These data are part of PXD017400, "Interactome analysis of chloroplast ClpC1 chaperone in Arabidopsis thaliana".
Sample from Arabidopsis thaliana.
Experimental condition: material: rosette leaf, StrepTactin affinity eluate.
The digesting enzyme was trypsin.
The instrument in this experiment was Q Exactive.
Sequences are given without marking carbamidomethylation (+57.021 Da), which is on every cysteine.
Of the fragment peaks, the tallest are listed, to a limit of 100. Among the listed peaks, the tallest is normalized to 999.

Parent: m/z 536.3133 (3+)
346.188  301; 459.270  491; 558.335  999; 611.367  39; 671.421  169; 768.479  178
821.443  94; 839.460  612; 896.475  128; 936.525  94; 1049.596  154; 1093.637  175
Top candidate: ANSIKPLDPIVLGNR (confidence 99%)
Calculated monoisotopic mass: 1605.9202 Da
Precursor mass error: -1.3 ppm
Matched intensity: 96%
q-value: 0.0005
Measured neutral mass: 1605.918 Da
Residues whose order the peaks leave open: A1-I4, P6-D8, G13-R15
Fragment annotation: y3+ at 346.188, y4+ at 459.270, y5+ at 558.335, y6+ at 671.421, y7+ at 768.479, y10+ at 1093.637, y11++ at 611.367, b8+ at 839.460, b9+ at 936.525, b10+ at 1049.596, b8-H2O+ at 821.443